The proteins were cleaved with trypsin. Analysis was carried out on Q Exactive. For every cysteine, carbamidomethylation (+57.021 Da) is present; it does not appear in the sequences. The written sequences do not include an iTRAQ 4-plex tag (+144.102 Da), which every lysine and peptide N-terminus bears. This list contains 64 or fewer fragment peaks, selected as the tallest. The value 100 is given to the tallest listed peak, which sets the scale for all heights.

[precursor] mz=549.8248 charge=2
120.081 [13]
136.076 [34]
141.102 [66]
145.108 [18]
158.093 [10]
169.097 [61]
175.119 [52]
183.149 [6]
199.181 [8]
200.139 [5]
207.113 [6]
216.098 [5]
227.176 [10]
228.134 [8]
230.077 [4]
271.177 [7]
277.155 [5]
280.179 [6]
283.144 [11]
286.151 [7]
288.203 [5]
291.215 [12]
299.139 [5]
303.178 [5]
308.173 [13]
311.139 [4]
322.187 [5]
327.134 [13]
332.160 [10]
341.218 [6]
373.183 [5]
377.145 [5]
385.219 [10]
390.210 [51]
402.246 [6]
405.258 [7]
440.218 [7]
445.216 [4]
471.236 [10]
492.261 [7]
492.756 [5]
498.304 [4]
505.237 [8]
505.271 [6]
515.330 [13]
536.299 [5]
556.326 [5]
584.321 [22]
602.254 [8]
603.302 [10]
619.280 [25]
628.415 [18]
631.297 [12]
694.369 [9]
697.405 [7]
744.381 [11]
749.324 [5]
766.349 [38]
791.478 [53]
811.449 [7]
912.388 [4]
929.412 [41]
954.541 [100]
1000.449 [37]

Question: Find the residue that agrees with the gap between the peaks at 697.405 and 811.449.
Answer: gap=114.044; residue=asparagine (N); residue mass=114.043

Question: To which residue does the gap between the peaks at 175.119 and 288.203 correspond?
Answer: With a residue mass of 113.084, leucine or isoleucine (L/I) matches the gap of 113.084.

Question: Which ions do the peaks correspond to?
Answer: y6 = 791.478, y1 = 175.119, Y immonium = 136.076, b3 = 584.321, y5 = 628.415, intact tag = 145.108, y4 = 515.330, b1 = 308.173, b2 = 471.236, y1-NH3 = 158.093, y3-NH3 = 385.219, b4 = 697.405, y2-NH3 = 271.177, b5 = 811.449, y3 = 402.246, internal LLN = 341.218, a1 = 280.179, a3 = 556.326, y2 = 288.203, y4-NH3 = 498.304

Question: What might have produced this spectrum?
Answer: YYLLNIR
Certainty: almost certain

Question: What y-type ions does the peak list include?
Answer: y1, y2, y3, y4, y5 and y6.

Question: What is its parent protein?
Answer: Protein wntless homolog (Wls, Q6DID7), residues 194 to 200.

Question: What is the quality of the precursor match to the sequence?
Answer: -0.4 ppm, based on a calculated m/z of 549.8250.

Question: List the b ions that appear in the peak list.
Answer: b1, b2, b3, b4 and b5.